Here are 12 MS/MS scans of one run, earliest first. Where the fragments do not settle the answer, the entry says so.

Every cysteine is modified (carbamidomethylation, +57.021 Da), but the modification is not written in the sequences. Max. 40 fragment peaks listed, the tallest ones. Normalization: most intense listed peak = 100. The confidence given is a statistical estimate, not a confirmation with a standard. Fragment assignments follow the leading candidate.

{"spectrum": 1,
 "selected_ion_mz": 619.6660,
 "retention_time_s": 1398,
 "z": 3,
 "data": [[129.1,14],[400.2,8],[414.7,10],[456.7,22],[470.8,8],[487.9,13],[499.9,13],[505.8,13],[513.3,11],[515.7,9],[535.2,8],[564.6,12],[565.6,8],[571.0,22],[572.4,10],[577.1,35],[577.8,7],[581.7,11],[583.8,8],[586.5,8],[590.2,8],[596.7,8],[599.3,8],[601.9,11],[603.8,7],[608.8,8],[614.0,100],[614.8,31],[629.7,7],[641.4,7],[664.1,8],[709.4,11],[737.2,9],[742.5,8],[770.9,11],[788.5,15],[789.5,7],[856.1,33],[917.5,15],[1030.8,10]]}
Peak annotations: {"prec-H2O+++": 614.0, "y14+++": 577.1, "b14++": 856.1, "y11+++": 456.7, "b7+": 788.5, "y1-H2O+": 129.1, "y12+++": 505.8, "y6++": 414.7, "b9++": 515.7, "y8++": 535.2, "b5-NH3+": 586.5, "b7+ iso1": 789.5}
Ranking:
1) QITFLNAQIDRHCLK [90%]
Molecular formula: C81H133N25O23S; Theoretical neutral mass: 1855.9727 Da; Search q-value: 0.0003; Species: Mus musculus

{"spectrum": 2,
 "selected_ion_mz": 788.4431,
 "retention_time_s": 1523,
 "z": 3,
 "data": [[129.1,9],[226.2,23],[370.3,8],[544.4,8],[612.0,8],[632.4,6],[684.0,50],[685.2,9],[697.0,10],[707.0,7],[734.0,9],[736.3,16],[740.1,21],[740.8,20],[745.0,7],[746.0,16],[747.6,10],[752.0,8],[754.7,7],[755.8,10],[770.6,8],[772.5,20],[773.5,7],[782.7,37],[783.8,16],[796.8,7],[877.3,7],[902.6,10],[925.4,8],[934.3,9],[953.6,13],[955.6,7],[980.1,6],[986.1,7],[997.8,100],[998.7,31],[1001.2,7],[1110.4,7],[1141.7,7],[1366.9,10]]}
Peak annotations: {"y19++": 997.8, "y13++": 684.0, "prec-H2O+++": 782.7, "b22+++": 740.1, "y21+++": 740.8, "b8+": 772.5, "y9+": 953.6, "b14-H2O++": 697.0, "y13+": 1366.9, "y1-H2O+": 129.1, "y5+": 544.4, "b4+": 370.3, "b12++": 612.0, "b8+ iso1": 773.5, "y11+": 1141.7, "y15++": 796.8, "b15++": 754.7, "y21++": 1110.4}
Ranking:
1) SGPKPFSAPKPQTSPSPKPATKK [90%]
Molecular formula: C107H175N29O31; Theoretical neutral mass: 2362.3009 Da; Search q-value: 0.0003; Species: Mus musculus

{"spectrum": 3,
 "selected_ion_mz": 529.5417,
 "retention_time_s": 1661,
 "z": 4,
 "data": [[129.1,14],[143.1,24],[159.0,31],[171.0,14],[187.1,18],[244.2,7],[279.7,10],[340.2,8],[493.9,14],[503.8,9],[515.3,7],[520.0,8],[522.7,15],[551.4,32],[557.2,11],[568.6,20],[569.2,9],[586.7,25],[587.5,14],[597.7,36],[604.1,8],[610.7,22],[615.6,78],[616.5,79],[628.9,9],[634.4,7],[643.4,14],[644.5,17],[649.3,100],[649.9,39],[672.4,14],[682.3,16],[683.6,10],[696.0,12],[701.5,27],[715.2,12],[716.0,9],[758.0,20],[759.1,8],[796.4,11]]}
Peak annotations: {"y12++": 586.7, "b2+": 129.1, "y15++ or b17++": 715.2, "b6++": 244.2}
Ranking:
1) AGSATVLSGSIAGLEGGSQLALR [60%]

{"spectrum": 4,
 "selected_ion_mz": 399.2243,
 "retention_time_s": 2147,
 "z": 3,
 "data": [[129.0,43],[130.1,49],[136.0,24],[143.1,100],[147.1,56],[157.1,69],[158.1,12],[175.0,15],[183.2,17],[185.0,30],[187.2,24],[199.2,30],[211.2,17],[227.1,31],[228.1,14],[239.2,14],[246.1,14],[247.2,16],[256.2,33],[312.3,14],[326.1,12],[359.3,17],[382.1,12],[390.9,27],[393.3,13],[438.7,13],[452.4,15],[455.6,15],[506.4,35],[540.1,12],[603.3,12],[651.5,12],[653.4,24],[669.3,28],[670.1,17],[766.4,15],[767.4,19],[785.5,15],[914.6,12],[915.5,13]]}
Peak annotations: -
Ranking: unknown

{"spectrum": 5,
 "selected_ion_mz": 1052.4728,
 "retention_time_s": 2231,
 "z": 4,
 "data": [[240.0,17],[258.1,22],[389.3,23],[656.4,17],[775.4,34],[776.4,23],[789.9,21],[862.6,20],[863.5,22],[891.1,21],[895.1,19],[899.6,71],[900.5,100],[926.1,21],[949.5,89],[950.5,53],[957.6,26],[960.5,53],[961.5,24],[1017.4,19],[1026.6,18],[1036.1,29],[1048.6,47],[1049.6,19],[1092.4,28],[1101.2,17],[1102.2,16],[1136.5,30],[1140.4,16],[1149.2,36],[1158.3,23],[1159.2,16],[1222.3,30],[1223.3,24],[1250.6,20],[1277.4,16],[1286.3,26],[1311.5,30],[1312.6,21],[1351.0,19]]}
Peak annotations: {"y9+": 949.5, "y9+ iso1": 950.5, "y10+": 1048.6, "b21-H2O++": 1149.2, "y7+": 775.4, "b22++": 1222.3, "y29+++": 1036.1, "b20-H2O++": 1092.4, "b23++": 1286.3, "b21++": 1158.3, "y3+": 389.3, "b2+": 258.1, "y12+": 1250.6, "y8+": 862.6, "b24++": 1351.0, "y10+ iso1": 1049.6, "b2-H2O+": 240.0}
Ranking:
1) EQSTEVKGQDNQDSSHQESSLQQEAGEDSVSSGETVELK [90%]
Molecular formula: C167H268N50O77; Theoretical neutral mass: 4205.8592 Da; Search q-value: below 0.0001; Species: Mus musculus

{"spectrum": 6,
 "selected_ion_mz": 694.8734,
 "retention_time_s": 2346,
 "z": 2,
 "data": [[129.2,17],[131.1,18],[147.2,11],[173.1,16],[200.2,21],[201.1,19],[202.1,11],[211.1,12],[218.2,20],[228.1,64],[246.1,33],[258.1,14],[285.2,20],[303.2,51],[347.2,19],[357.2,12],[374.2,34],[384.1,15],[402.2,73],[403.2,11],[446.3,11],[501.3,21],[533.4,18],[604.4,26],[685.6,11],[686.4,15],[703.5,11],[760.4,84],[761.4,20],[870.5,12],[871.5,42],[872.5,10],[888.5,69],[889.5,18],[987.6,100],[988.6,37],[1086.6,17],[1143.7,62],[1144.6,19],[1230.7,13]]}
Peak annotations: {"y9+": 987.6, "b4+": 402.2, "b11+": 1143.7, "a3+": 303.2, "y9+ iso1": 988.6, "a4+": 374.2, "y2+": 246.1, "b11+ iso1": 1144.6, "y5+": 533.4, "y1-H2O+": 129.2, "b4-H2O+": 384.1, "y4+": 446.3, "b4+ iso1": 403.2, "y1+": 147.2}
Ranking:
1) KDSAPQTQSSIVK [90%]
Molecular formula: C58H101N17O22; Theoretical neutral mass: 1387.7307 Da; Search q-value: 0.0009; Species: Mus musculus

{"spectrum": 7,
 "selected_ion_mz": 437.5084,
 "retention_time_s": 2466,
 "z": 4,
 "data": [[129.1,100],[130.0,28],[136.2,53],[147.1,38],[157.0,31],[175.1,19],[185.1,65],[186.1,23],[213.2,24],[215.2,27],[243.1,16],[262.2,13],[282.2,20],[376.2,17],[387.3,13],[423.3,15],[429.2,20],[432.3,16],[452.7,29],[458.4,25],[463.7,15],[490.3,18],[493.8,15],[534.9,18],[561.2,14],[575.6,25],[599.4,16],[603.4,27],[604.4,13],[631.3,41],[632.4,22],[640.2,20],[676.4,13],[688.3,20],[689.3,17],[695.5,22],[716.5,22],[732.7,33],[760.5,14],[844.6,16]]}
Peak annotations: {"y1-H2O+": 129.1, "a2+": 185.1, "Y immonium": 136.2, "y1+": 147.1, "y13++": 732.7, "y5+": 603.4, "y10++": 575.6, "y8++": 458.4, "b2+": 213.2, "y6+": 716.5, "y11++": 640.2, "y4+": 490.3, "y3+": 376.2, "y7+": 844.6, "y9++": 493.8, "y5+ iso1": 604.4}
Ranking:
1) VLAGQEYAAKIINTKK [99%]
Molecular formula: C79H135N21O23; Theoretical neutral mass: 1746.0040 Da; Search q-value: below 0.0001; Species: Mus musculus

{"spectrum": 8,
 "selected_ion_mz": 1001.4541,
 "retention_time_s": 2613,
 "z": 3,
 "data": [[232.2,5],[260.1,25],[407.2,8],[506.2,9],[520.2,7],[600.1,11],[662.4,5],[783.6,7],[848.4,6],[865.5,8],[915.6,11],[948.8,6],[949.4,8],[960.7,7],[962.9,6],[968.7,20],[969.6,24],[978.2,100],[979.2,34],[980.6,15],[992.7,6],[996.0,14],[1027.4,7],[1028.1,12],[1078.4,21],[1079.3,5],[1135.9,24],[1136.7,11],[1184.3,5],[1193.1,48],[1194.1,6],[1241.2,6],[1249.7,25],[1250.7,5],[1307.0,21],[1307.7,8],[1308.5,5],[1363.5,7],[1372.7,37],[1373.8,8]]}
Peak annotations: {"y16++": 978.2, "b2+": 260.1, "y19++": 1135.9, "y18++ or b18++": 1078.4, "y22++": 1307.0, "y24+++": 968.7, "y23+++": 915.6, "b4+": 506.2, "b8+": 949.4, "y17++": 1027.4, "y5+": 662.4, "a2+": 232.2}
Ranking:
1) VCMDLNDTVPEYKETTEESVKETER [90%]
Molecular formula: C124H200N32O50S2; Theoretical neutral mass: 3001.3532 Da; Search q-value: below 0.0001

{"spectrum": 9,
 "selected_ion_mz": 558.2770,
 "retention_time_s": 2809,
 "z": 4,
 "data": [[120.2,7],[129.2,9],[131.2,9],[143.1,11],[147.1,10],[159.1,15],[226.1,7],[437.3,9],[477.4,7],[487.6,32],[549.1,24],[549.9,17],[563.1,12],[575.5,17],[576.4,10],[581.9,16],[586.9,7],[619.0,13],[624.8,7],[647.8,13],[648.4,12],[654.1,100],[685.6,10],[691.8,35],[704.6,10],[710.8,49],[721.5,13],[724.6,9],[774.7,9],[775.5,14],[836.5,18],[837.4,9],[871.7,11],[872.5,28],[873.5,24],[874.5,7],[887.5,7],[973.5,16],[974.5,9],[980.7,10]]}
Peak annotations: {"b8++": 487.6, "y15+++": 549.1, "b8+": 973.5, "b8+ iso1": 974.5, "y8++": 437.3}
Ranking:
1) EEEPTHHLVLTASDGGEPRR [50%]

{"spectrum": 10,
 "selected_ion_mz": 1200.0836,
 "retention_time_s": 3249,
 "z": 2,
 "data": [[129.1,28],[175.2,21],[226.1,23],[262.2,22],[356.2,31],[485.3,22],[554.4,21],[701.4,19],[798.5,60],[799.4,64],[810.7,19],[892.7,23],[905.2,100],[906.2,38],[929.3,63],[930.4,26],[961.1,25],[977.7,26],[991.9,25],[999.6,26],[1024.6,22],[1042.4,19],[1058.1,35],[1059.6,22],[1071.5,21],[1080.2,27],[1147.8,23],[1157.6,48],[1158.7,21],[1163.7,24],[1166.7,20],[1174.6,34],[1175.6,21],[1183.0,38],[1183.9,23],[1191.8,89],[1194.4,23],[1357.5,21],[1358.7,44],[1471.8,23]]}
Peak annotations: {"prec-NH3++": 1191.8, "y7+ or b10+": 929.3, "y6+": 798.5, "y9+": 1157.6, "y8+": 1058.1, "b3+": 356.2, "y1-H2O+": 129.1, "b2-NH3+": 226.1, "b4+": 485.3, "y2+": 262.2, "b11-H2O+": 1024.6, "y9+ iso1": 1158.7, "y11+": 1357.5, "y4+": 554.4, "b11+": 1042.4, "y5+": 701.4}
Ranking:
1) NKLEGAGSATIAEVEMPFYEDK [90%]
Molecular formula: C105H163N25O37S; Theoretical neutral mass: 2398.1362 Da; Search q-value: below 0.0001; Species: Mus musculus

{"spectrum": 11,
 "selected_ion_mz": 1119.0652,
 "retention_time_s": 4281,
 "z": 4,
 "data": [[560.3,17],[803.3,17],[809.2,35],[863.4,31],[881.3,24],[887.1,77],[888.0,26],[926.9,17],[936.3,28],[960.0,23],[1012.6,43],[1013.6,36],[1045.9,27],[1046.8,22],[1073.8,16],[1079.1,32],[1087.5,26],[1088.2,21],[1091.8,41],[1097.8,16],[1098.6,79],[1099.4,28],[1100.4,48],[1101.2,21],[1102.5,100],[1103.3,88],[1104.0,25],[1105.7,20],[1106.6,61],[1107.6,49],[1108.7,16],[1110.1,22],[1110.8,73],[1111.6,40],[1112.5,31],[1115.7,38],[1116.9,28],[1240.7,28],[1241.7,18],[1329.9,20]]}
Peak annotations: {"b23+++": 887.1, "b19++": 1100.4, "y8+": 1012.6, "b22+++": 863.4, "y10+": 1240.7, "b23++": 1329.9, "y10+ iso1": 1241.7, "y4+": 560.3, "y29+++": 1073.8}
Ranking:
1) ELSHHEFFMPGLVDTHIHAPQYAFAGSNVDLPLLEWLNK [90%]
Molecular formula: C208H302N52O57S; Theoretical neutral mass: 4472.2052 Da; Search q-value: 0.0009

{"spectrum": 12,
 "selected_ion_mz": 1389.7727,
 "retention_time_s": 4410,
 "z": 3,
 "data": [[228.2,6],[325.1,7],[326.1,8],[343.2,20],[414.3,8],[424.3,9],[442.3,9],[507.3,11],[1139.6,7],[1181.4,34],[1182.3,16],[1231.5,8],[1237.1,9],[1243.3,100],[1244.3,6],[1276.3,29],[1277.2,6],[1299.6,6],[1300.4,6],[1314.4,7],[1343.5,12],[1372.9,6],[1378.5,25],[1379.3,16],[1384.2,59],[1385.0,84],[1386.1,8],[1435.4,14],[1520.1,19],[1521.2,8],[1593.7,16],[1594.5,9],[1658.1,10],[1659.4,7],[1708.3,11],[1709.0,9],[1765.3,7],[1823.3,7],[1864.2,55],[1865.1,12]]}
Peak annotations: {"b27++": 1385.0, "prec-H2O+++": 1384.2, "y22++": 1181.4, "y26++": 1378.5, "b3+": 343.2, "y29++": 1520.1, "y30++": 1593.7, "y33++": 1708.3, "y5+": 507.3, "b4-H2O+": 424.3, "y36-H2O+++ or y36-NH3+++": 1237.1, "b33++": 1709.0, "b4+": 442.3, "a4+": 414.3, "b3-NH3+": 326.1, "y38+++": 1314.4, "b3-H2O+": 325.1, "b2+": 228.2}
Ranking:
1) QVDVPTLTGAFGILASHVPTLQVLRPGLVVVHTEDGTTTK [90%]
Molecular formula: C187H308N50O57; Theoretical neutral mass: 4166.2739 Da; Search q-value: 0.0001; Species: Mus musculus

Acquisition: The sample derives from Mus musculus. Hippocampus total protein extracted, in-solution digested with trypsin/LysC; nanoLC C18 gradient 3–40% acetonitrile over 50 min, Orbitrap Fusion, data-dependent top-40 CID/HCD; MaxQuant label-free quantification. Proteins were cut into peptides with trypsin. Peptides were fragmented with HCD and the spectra were recorded on Orbitrap Fusion ETD. Low-resolution MS/MS; allow 0.5 m/z on fragment masses.